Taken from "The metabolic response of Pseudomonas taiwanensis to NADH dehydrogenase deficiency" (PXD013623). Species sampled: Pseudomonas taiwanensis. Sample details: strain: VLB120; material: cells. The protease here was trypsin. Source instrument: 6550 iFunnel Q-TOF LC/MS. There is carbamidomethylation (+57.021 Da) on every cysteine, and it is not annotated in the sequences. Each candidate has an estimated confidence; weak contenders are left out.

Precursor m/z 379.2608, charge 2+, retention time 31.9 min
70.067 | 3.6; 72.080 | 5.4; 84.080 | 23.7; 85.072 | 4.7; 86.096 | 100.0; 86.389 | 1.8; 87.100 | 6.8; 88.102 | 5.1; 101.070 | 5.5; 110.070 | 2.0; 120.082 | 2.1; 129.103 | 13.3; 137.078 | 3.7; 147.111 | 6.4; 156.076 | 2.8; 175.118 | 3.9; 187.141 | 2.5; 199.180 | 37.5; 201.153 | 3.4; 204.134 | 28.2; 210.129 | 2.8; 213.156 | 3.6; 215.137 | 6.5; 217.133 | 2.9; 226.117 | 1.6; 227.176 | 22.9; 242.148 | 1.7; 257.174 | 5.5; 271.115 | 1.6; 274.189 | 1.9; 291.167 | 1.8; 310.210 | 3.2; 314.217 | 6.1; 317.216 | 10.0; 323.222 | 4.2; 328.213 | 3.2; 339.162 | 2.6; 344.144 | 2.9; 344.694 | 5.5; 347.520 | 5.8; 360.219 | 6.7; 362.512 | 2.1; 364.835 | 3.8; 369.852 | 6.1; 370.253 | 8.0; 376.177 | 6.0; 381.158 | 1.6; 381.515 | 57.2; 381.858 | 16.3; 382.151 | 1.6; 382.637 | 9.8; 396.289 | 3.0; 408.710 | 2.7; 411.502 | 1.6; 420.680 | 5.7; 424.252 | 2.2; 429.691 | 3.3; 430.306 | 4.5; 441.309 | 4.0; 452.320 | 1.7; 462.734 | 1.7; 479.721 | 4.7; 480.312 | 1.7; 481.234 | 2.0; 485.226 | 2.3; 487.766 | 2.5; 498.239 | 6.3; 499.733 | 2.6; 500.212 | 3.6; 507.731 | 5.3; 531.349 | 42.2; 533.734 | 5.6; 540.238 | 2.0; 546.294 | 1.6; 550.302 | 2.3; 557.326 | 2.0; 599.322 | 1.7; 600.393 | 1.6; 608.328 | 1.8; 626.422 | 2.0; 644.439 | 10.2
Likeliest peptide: LLTILGK
Assignment confidence: high, 99%
Mods: none
Calculated mass: 756.5109 Da
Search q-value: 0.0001
Source protein: Cell division protein FtsZ (ftsZ, A0ABR6V8W0)
Position in protein: 169-175
Stretches of unproven order: none
Interpreted peaks:
- 84.080: imm. K-NH3
- 86.096: imm. L/I
- 87.100: imm. L/I isotope
- 129.103: y1-H2O+
- 147.111: y1+
- 199.180: a2+
- 204.134: y2+
- 215.137: int(LT)
- 227.176: b2+
- 257.174: y5-H2O++
- 310.210: b3-H2O+
- 317.216: y3+
- 370.253: parent-H2O++
- 430.306: y4+
- 441.309: b4+
- 531.349: y5+
- 626.422: y6-H2O+
- 644.439: y6+